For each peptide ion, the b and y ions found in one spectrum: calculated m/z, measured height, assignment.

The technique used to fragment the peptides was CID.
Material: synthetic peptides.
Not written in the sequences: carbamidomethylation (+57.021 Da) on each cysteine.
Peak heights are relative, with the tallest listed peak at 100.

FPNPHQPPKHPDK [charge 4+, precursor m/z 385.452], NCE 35
946.510 / 1 = y8
818.452 / 1 = y7
818.394 / 1 = b7
721.399 / 2 = y6
721.342 / 2 = b6
696.363 / 1 = y12^2+
647.836 / 1 = y11^2+
639.331 / 1 = b11^2+
624.346 / 1 = y5
593.283 / 3 = b5
590.815 / 21 = y10^2+
590.804 / 21 = b10^2+
542.288 / 4 = y9^2+
522.275 / 7 = b9^2+
496.251 / 3 = y4
473.759 / 1 = y8^2+
464.898 / 100 = b12^3+
464.577 / 100 = y12^3+
456.224 / 2 = b4
432.227 / 10 = y11^3+
426.556 / 5 = b11^3+
409.730 / 12 = y7^2+
409.701 / 12 = b7^2+
394.212 / 7 = y10^3+
394.205 / 7 = b10^3+
361.203 / 12 = y6^2+
361.174 / 12 = b6^2+
359.193 / 9 = y3
359.171 / 9 = b3
316.175 / 1 = y8^3+
312.677 / 1 = y5^2+
297.145 / 4 = b5^2+
273.489 / 1 = y7^3+
262.140 / 1 = y2
248.629 / 8 = y4^2+
245.128 / 3 = b2
241.138 / 1 = y6^3+
180.100 / 2 = y3^2+
166.089 / 1 = y4^3+
147.113 / 3 = y1

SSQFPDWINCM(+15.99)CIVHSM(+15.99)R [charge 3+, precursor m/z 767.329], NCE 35
1655.665 / 1 = b13
1339.537 / 1 = y10
1235.515 / 1 = b10
1225.495 / 1 = y9
1075.484 / 1 = b9
1065.464 / 1 = y8
999.428 / 31 = y15^2+
961.441 / 1 = b8
946.400 / 1 = b15^2+
925.894 / 100 = y14^2+
918.428 / 1 = y7
877.367 / 2 = y13^2+
848.357 / 1 = b7
819.854 / 3 = y12^2+
758.398 / 7 = y6
726.814 / 6 = y11^2+
670.272 / 5 = y10^2+
662.278 / 1 = b6
645.314 / 1 = y5
613.251 / 1 = y9^2+
547.251 / 1 = b5
546.245 / 1 = y4
533.236 / 1 = y8^2+
450.198 / 12 = b4
409.186 / 1 = y3
323.160 / 1 = y5^2+
322.154 / 1 = y2
303.130 / 3 = b3

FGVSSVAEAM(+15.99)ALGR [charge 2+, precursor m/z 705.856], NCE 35
1263.636 / 1 = y13
1236.593 / 6 = b13
1206.615 / 1 = y12
1179.571 / 30 = b12
1107.546 / 20 = y11
1066.487 / 8 = b11
1020.514 / 15 = y10
995.450 / 8 = b10
933.482 / 22 = y9
848.415 / 6 = b9
834.414 / 100 = y8
777.378 / 8 = b8
763.377 / 38 = y7
648.335 / 7 = b7
634.334 / 27 = y6
632.322 / 2 = y13^2+
603.811 / 3 = y12^2+
577.298 / 12 = b6
563.297 / 16 = y5
554.277 / 2 = y11^2+
510.761 / 1 = y10^2+
478.230 / 4 = b5
467.245 / 1 = y9^2+
416.262 / 14 = y4
391.198 / 2 = b4
382.192 / 1 = y7^2+
345.224 / 9 = y3
304.166 / 3 = b3
232.140 / 18 = y2
205.097 / 1 = b2

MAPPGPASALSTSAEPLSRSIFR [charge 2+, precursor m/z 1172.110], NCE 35
1947.029 / 1 = y19
1908.948 / 1 = b20
1890.008 / 1 = y18
1821.916 / 2 = b19
1792.955 / 1 = y17
1721.918 / 1 = y16
1634.886 / 1 = y15
1578.783 / 1 = b17
1563.849 / 2 = y14
1465.699 / 1 = b16
1450.765 / 3 = y13
1368.646 / 6 = b15
1363.733 / 2 = y12
1262.685 / 2 = y11
1239.604 / 1 = b14
1175.653 / 1 = y10
1106.590 / 10 = y22^2+
1104.616 / 3 = y9
1085.054 / 2 = b22^2+
1081.535 / 2 = b12
1071.071 / 100 = y21^2+
1022.545 / 9 = y20^2+
1011.520 / 1 = b21^2+
980.487 / 3 = b11
975.573 / 36 = y8
974.018 / 9 = y19^2+
945.508 / 8 = y18^2+
911.462 / 1 = b19^2+
893.455 / 2 = b10
878.521 / 1 = y7
861.463 / 5 = y16^2+
817.947 / 2 = y15^2+
782.428 / 2 = y14^2+
780.371 / 2 = b9
765.437 / 2 = y6
725.886 / 1 = y13^2+
709.334 / 1 = b8
682.370 / 1 = y12^2+
678.405 / 1 = y5
631.846 / 1 = y11^2+
622.302 / 1 = b7
551.265 / 1 = b6
522.303 / 5 = y4
454.212 / 1 = b5
435.271 / 1 = y3
397.190 / 1 = b4

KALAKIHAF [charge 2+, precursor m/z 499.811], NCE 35
870.520 / 24 = y8
833.536 / 5 = b8
799.482 / 21 = y7
762.498 / 11 = b7
686.398 / 16 = y6
625.440 / 5 = b6
615.361 / 7 = y5
512.355 / 5 = b5
487.266 / 7 = y4
435.763 / 25 = y8^2+
417.271 / 100 = b8^2+
400.245 / 27 = y7^2+
381.753 / 20 = b7^2+
374.182 / 9 = y3
343.703 / 1 = y6^2+
313.223 / 13 = b3
308.184 / 1 = y5^2+
244.137 / 1 = y4^2+
237.123 / 9 = y2
200.139 / 6 = b2
166.086 / 9 = y1

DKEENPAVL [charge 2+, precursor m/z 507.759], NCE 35
899.483 / 1 = y8
883.416 / 33 = b8
784.347 / 17 = b7
771.388 / 2 = y7
713.310 / 1 = b6
642.346 / 1 = y6
616.257 / 24 = b5
513.303 / 1 = y5
502.214 / 1 = b4
442.211 / 100 = b8^2+
399.260 / 28 = y4
392.677 / 11 = b7^2+
373.172 / 1 = b3
357.159 / 2 = b6^2+
302.207 / 1 = y3
244.129 / 1 = b2
231.170 / 7 = y2

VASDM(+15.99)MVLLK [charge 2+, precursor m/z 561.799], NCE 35
1023.521 / 10 = y9
976.484 / 19 = b9
952.484 / 100 = y8
865.452 / 11 = y7
863.400 / 9 = b8
750.425 / 30 = y6
750.316 / 30 = b7
651.248 / 4 = b6
603.390 / 7 = y5
520.207 / 2 = b5
512.264 / 21 = y9^2+
476.746 / 63 = y8^2+
472.349 / 7 = y4
433.230 / 2 = y7^2+
375.716 / 2 = y6^2+
373.281 / 29 = y3
373.172 / 29 = b4
302.199 / 2 = y5^2+
260.197 / 9 = y2
258.145 / 2 = b3
171.113 / 8 = b2

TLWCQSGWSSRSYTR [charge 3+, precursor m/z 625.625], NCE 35
1186.560 / 1 = y10
1106.472 / 1 = b9
1019.440 / 1 = b8
856.427 / 1 = y7
850.878 / 1 = b14^2+
833.361 / 1 = b7
830.868 / 100 = y13^2+
800.354 / 1 = b13^2+
776.340 / 1 = b6
769.395 / 1 = y6
737.828 / 29 = y12^2+
718.822 / 1 = b12^2+
689.308 / 1 = b5
675.306 / 1 = b11^2+
657.813 / 9 = y11^2+
593.784 / 7 = y10^2+
561.249 / 1 = b4
550.268 / 3 = y9^2+
526.262 / 1 = y4
521.757 / 1 = y8^2+
439.230 / 1 = y3
428.717 / 4 = y7^2+
401.218 / 2 = b3
385.201 / 1 = y6^2+
341.685 / 1 = y5^2+
276.167 / 1 = y2
220.119 / 1 = y3^2+
215.139 / 4 = b2
175.119 / 1 = y1